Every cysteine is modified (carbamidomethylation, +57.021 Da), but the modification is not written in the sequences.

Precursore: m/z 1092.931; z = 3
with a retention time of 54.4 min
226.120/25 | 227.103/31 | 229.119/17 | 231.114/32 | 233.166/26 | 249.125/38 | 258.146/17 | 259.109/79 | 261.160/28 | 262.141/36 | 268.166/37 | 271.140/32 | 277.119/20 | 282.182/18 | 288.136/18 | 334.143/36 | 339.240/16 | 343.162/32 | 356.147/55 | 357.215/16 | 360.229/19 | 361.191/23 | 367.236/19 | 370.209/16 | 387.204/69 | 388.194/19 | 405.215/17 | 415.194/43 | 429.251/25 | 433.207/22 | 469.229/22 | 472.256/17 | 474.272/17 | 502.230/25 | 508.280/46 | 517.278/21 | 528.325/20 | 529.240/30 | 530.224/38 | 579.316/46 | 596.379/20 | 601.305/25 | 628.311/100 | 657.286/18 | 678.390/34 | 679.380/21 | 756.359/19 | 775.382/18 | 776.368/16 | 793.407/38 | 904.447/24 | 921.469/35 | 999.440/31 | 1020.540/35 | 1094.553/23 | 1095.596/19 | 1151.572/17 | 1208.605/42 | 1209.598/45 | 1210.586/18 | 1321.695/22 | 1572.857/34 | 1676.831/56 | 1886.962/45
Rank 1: EFGVNVFIVSVAKPIPEELGMVQDVAFVDK (90%)
Theoretical neutral mass: 3275.7152 Da | Order taken from the database: E1-F2, N5-K13, P14-I15, P16-E18, F27-V28, D29-K30
Annotation:
226.120/25 ? | 227.103/31 internal-PE | 229.119/17 ? | 231.114/32 ? | 233.166/26 internal-FI-CO | 249.125/38 a2 | 258.146/17 internal-SVA | 259.109/79 b2-H2O | 261.160/28 internal-FI | 262.141/36 y2 | 268.166/37 ? | 271.140/32 internal-GVN | 277.119/20 b2 | 282.182/18 ? | 288.136/18 ? | 334.143/36 b3 | 339.240/16 internal-KPI | 343.162/32 internal-VQD | 356.147/55 internal-PEE | 357.215/16 internal-VSVA | 360.229/19 internal-VFI | 361.191/23 internal-NVF | 367.236/19 ? | 370.209/16 internal-GVNV | 387.204/69 ? | 388.194/19 ? | 405.215/17 a4 | 415.194/43 b4-H2O | 429.251/25 ? | 433.207/22 b4 | 469.229/22 internal-IPEE | 472.256/17 ? | 474.272/17 internal-NVFI | 502.230/25 ? | 508.280/46 y4 | 517.278/21 ? | 528.325/20 ? | 529.240/30 b5-H2O | 530.224/38 b5-NH3 | 579.316/46 y5 | 596.379/20 ? | 601.305/25 ? | 628.311/100 b6-H2O | 657.286/18 ? | 678.390/34 y6 | 679.380/21 ? | 756.359/19 ? | 775.382/18 b7-H2O | 776.368/16 b7-NH3 | 793.407/38 y7 | 904.447/24 y8-NH3 | 921.469/35 y8 | 999.440/31 ? | 1020.540/35 y9 | 1094.553/23 ? | 1095.596/19 ? | 1151.572/17 y10 | 1208.605/42 y11 | 1209.598/45 y11 13C | 1210.586/18 ? | 1321.695/22 y12 | 1572.857/34 ? | 1676.831/56 y15 | 1886.962/45 y17

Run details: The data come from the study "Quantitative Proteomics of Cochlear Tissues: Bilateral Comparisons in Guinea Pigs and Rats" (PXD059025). Species listed for the study: Rattus norvegicus and Cavia porcellus. Conditions of this sample: run type: fraction series; material: cochlea (whole tissue); health: healthy; extract: SDS-PAGE in-gel trypsin digest; fraction: gel slice 4. Protease for the digest: trypsin. Spectra were acquired by HCD fragmentation; the instrument was Q Exactive.